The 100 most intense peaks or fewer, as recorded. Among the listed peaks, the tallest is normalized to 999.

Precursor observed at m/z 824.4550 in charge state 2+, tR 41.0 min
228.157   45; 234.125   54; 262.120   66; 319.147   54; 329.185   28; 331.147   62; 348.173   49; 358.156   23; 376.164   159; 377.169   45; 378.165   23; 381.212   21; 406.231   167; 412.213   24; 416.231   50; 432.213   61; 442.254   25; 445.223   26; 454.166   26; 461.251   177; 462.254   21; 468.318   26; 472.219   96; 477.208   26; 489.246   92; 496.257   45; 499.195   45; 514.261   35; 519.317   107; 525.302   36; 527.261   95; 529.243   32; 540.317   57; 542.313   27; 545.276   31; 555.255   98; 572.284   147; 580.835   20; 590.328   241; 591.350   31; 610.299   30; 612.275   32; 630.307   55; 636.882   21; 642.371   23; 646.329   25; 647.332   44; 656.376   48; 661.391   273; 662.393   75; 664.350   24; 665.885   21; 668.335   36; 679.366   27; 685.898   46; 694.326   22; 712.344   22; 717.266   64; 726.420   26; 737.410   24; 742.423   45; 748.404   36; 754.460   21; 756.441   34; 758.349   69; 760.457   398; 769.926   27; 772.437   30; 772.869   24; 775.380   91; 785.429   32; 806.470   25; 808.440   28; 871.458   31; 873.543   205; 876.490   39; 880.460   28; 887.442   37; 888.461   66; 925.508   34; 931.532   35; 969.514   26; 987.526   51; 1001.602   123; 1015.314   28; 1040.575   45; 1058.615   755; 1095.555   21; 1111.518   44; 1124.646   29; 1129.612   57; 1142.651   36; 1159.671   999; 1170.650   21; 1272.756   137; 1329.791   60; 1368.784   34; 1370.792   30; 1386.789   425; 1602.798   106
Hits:
1. [Carbamidomethyl]-GFGGLTGQIVAALSTAK [0.65]
Measured neutral mass: 1646.895 Da
Ions assigned: 406.231 y_4; 519.317 y_5; 661.391 y_7; 760.457 y_8; 873.543 y_9; 1001.602 y_10; 1058.615 y_11; 1159.671 y_12; 1272.756 y_13; 636.882 y_13^2; 1329.791 y_14; 1386.789 y_15; 262.120 b_2; 319.147 b_3; 376.164 b_4; 489.246 b_5; 775.380 b_8; 888.461 b_9; 987.526 b_10; 1129.612 b_12; 1142.651 y_12-NH3; 1368.784 y_15-H2O; 358.156 b_4-H2O; 572.284 b_6-H2O; 758.349 b_8-NH3; 969.514 b_10-H2O; 234.125 a_2; 461.251 a_5; 329.185 GGLT internal; 377.169 b_4 isotope; 462.254 a_5 isotope; 662.393 y_7 isotope

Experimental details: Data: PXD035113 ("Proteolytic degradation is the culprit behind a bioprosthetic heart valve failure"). Species: Homo sapiens. Peptides were generated by digestion with trypsin. Run on maXis.